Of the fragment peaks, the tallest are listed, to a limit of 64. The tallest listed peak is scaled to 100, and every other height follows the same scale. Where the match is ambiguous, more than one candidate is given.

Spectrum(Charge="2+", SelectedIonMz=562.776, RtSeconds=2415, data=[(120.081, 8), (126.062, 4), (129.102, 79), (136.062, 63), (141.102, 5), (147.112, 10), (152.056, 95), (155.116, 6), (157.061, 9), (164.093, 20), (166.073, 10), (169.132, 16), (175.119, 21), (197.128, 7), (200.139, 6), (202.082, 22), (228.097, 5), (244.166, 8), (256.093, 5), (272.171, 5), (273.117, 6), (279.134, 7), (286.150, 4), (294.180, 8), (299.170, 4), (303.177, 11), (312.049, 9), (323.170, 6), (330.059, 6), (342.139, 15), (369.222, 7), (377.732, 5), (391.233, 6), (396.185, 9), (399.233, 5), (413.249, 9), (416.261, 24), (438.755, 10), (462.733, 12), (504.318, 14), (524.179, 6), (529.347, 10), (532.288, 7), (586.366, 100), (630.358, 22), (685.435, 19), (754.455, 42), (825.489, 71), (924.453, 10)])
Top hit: NSAS(ph)VGIIQR (0.99)
Molecular formula: C43H78N15O18P
Calculated monoisotopic mass: 1123.5387 Da
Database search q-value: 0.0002
Protein's organism: Homo sapiens
Precursor neutral mass: 1123.537 Da
Residues whose order the peaks leave open: N1-S2
Peak annotations: y5 (586.37), y8-H3PO4 (825.49), y7-H3PO4 (754.46), y3 (416.26), b2 (202.08), y1 (175.12), y6 (685.44), b4-H3PO4 (342.14), y2 (303.18), y4 (529.35), y8-H3PO4^2 (413.25), b3 (273.12), b3-NH3 (256.09), y3-NH3 (399.23), y7-H3PO4^2 (377.73), y2-NH3 (286.15)

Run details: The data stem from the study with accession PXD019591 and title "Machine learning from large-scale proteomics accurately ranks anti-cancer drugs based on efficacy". Organism: Homo sapiens. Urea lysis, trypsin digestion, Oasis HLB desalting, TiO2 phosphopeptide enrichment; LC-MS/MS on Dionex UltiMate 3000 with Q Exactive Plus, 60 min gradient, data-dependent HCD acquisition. Experimental condition: material: cancer cell line. Digestion of the proteins employed trypsin. Acquisition was done on Q Exactive Plus.